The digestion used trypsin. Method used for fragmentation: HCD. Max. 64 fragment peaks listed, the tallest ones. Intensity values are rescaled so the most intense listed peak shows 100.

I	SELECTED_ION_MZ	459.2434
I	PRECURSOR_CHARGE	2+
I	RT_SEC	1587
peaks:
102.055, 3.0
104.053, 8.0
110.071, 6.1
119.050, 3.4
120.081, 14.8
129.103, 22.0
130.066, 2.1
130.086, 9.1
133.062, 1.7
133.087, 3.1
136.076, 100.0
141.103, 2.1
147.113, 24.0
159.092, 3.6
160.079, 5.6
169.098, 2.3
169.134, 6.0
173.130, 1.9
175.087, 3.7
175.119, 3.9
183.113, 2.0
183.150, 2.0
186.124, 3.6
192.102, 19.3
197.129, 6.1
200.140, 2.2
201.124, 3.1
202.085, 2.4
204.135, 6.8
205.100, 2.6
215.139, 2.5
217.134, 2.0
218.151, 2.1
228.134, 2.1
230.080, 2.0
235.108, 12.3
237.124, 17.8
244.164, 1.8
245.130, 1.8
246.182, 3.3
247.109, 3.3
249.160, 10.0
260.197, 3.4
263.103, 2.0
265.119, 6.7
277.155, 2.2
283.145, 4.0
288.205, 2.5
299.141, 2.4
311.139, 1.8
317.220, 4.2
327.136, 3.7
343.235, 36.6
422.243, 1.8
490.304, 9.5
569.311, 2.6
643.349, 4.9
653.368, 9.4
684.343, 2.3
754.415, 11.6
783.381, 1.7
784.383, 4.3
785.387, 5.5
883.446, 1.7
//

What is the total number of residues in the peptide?
7 amino acid residues.

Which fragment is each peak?
120.081 is imm F | 129.103 is y1-H2O | 130.086 is y1-NH3 | 136.076 is imm Y | 147.113 is y1 | 169.134 is internal PV-CO | 197.129 is internal PV | 217.134 is internal FP-CO | 237.124 is a2 | 245.130 is internal FP | 246.182 is y2 | 247.109 is b2-H2O | 265.119 is b2 | 283.145 is internal YF-CO | 311.139 is internal YF | 343.235 is y3 | 490.304 is y4 | 653.368 is y5 | 754.415 is y6

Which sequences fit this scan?
YTYFPVK
Est. probability: 99%

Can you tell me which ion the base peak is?
At m/z 136.076: imm Y, corresponding to the immonium ion of tyrosine.